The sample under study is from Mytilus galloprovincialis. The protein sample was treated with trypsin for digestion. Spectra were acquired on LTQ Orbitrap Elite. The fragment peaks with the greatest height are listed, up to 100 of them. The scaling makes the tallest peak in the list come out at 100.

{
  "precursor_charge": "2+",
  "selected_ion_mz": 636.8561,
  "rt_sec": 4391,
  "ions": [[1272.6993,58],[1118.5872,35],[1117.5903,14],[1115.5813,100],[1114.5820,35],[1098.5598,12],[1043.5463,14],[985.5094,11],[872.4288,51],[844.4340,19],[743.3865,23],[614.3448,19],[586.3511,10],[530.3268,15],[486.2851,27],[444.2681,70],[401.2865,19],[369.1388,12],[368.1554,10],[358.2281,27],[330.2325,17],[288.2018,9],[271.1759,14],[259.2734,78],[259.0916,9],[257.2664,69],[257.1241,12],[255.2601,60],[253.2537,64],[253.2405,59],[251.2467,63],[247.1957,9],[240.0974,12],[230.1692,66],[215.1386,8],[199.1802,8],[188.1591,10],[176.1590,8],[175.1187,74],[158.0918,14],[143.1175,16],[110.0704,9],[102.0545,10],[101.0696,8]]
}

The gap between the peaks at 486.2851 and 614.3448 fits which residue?
Observed 128.0597, residue mass 128.0586, matched to glutamine (Q).

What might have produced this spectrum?
(+229.16)-QQQEELIR (prob. 0.99)

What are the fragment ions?
* 101.0696 = immonium Q
* 102.0545 = immonium E
* 158.0918 = y1-NH3
* 175.1187 = y1
* 230.1692 = whole tag
* 271.1759 = y2-NH3
* 288.2018 = y2
* 330.2325 = a1
* 358.2281 = b1
* 401.2865 = y3
* 486.2851 = b2
* 530.3268 = y4
* 586.3511 = a3
* 614.3448 = b3
* 743.3865 = b4
* 844.4340 = a5
* 872.4288 = b5
* 985.5094 = b6
* 1272.6993 = precursor

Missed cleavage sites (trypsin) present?
Missed cleavages: none.

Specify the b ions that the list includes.
b1, b2, b3, b4, b5 and b6.